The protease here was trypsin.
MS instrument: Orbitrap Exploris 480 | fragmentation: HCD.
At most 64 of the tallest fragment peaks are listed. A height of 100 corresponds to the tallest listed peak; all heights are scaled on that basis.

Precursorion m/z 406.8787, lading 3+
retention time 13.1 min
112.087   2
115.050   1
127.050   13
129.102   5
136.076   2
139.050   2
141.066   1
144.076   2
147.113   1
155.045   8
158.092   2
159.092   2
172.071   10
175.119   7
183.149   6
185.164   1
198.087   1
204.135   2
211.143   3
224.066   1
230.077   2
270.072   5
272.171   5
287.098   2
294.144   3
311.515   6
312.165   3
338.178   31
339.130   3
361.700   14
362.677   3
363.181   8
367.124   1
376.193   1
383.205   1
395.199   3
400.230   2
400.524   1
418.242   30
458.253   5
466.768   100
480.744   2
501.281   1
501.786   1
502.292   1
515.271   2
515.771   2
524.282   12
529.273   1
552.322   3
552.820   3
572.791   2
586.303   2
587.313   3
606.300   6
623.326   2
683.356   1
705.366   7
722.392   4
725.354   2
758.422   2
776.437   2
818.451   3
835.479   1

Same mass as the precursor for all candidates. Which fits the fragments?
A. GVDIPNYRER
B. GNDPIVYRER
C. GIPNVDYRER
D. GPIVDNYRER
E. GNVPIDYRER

Best fit: B
Per candidate, the matched b and y ions number 3 for A, 11 for B, 3 for C, 3 for D and 5 for E.

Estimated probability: 99%
Peak labels:
mz,ion
112.09,imm(R-NH3)
136.08,imm(Y)
144.08,a(2)
155.05,b(2)-NH3
158.09,y(1)-NH3
172.07,b(2)
175.12,y(1)
183.15,PI-CO internal
211.14,PI internal
230.08,ND internal
270.07,b(3)-NH3
287.10,b(3)
311.52,y(7)+++
312.17,y(4)++
361.70,y(5)++
367.12,b(4)-NH3
418.24,y(6)++
458.25,y(7)-NH3++
466.77,y(7)++
515.27,y(8)-H2O++
515.77,y(8)-NH3++
524.28,y(8)++
572.79,y(9)-NH3++
606.30,y(4)-NH3
623.33,y(4)
705.37,y(5)-NH3
722.39,y(5)
758.42,PIVYRE internal
818.45,y(6)-NH3
835.48,y(6)